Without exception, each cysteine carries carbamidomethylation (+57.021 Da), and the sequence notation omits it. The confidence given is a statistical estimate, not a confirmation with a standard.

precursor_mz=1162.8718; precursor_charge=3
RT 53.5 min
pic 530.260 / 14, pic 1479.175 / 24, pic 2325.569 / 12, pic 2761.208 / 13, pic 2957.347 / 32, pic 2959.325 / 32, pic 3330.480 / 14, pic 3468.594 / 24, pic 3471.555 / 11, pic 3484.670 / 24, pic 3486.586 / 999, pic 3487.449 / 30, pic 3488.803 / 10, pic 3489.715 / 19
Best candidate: GVTGSGAPVGDPFDIDYVAHEMGHQFGANHTFR, probability 60%; alternatively something else, probability 40%
Measured neutral mass: 3485.594 Da
Peaks accounted for: 530.260 b(7), 1479.175 y(26)++, 2761.208 y(24), 2957.347 y(26), 3330.480 y(31), 3486.586 precursor

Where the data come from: In terms of species, the sample is from Chryseobacterium nematophagum. Enzyme: trypsin. Run on timsTOF HT.